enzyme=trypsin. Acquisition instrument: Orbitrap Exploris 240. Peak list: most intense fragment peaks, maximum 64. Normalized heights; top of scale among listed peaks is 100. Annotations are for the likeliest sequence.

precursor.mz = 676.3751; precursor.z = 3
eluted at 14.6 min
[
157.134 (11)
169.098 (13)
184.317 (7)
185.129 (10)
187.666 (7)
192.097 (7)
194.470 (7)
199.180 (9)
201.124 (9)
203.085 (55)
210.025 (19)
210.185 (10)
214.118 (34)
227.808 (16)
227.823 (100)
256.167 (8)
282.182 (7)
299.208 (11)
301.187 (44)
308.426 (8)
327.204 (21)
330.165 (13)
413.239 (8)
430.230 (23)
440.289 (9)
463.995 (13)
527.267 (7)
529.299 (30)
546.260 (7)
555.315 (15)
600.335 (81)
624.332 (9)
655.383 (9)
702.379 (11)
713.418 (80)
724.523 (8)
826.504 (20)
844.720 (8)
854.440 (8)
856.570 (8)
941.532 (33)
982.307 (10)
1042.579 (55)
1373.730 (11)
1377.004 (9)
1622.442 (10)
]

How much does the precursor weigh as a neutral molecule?
Computed: 2026.103 Da. Method: (m/z − 1.00728) × 3.

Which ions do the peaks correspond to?
301.187 -> y3 | 430.230 -> y4 | 529.299 -> y5 | 600.335 -> y6 | 713.418 -> y7 | 826.504 -> y8 | 941.532 -> y9 | 1042.579 -> y10 | 1373.730 -> y13 | 214.118 -> b3 | 327.204 -> b4 | 440.289 -> b5 | 555.315 -> b6 | 854.440 -> b9-18 | 299.208 -> a4 | 157.134 -> internal AL-28 | 185.129 -> internal AL | 256.167 -> internal AAL | 330.165 -> internal ITD | 413.239 -> internal ALLD

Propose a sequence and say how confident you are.
AAALLDVSMITDIIAVEGPK
Estimated probability: 99%

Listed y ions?
y3, y4, y5, y6, y7, y8, y9, y10 and y13.

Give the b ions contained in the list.
b3, b4, b5 and b6.